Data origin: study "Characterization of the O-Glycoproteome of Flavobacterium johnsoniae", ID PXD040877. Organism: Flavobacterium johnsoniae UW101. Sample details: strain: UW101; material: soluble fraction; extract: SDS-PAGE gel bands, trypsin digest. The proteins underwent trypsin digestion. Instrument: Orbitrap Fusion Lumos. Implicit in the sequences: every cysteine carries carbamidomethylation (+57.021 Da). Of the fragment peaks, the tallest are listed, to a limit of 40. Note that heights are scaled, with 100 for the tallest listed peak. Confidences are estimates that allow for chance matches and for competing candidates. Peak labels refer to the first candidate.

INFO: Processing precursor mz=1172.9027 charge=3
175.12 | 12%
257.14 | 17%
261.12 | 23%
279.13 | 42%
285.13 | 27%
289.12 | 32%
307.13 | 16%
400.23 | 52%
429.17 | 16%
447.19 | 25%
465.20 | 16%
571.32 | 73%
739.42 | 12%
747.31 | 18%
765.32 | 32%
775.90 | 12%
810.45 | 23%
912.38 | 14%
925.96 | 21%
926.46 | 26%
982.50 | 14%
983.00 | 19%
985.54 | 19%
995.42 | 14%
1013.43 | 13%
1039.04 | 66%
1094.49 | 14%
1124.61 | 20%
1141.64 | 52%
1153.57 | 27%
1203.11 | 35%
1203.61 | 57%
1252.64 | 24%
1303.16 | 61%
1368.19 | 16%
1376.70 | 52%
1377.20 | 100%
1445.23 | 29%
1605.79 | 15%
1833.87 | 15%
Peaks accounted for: {"y1": 175.12, "y4": 400.23, "y11": 1141.64, "y11 2+": 571.32, "y14 2+": 775.90, "y18 2+": 925.96, "y19 2+": 982.50, "y20 2+": 1039.04, "y22 2+": 1153.57, "y23 2+": 1203.11, "y24 2+": 1252.64, "y25 2+": 1303.16, "y26 2+": 1376.70, "y27 2+": 1445.23, "y30 2+": 1605.79, "b2": 307.13, "b4": 465.20, "b6": 765.32, "b7": 912.38, "b8": 1013.43, "y7-NH3": 739.42, "y8-NH3": 810.45, "y11-NH3": 1124.61, "y18-NH3": 1833.87, "y26-NH3 2+": 1368.19, "b2-H2O": 289.12, "b4-H2O": 447.19, "b6-H2O": 747.31, "b8-H2O": 995.42, "b9-H2O": 1094.49, "a2": 279.13, "internal HF-CO": 257.14, "internal HF": 285.13, "y18 2+ 13C": 926.46, "y19 2+ 13C": 983.00, "y23 2+ 13C": 1203.61, "y26 2+ 13C": 1377.20}
Likeliest peptide: (ac)-TYTGYHFTVVNDLLGGGEFFDNTVASLRPAGR
How sure: 0.40
Also possible: something unlisted - 0.60
Precursor neutral mass: 3515.686 Da